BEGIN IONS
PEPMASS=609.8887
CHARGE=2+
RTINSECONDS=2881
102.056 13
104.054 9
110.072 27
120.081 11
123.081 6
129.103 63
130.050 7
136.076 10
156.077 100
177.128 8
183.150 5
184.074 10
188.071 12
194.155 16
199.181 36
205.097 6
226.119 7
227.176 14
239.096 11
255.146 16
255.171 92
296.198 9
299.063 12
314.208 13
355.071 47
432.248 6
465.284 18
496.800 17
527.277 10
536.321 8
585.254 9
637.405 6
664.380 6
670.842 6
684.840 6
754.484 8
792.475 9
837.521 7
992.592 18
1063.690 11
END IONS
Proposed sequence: LISLKQAPLVH
Confidence in the match: 99%
Modified residues: none; Elemental formula: C57H99N15O14; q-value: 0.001; Taxon: Mus musculus; Order not shown by the fragments: P8-L9
What each peak is: 110.072 Imm-H, 156.077 y1, 199.181 a2, 227.176 b2, 255.146 y2, 296.198 b3-H2O, 314.208 b3, 465.284 y4, 496.800 y9^2+, 536.321 y5, 664.380 y6, 754.484 b7, 792.475 y7, 992.592 y9, 1063.690 b10

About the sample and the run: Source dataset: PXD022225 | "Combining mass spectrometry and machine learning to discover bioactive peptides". The sample comes from Mus musculus. Experimental condition: material: brain; strain: C57BL/KS; genotype: Lepr db/+; health: lean control; time: age 15 weeks. Digestion: none; peptides measured without protease treatment. Precursors were fragmented using HCD.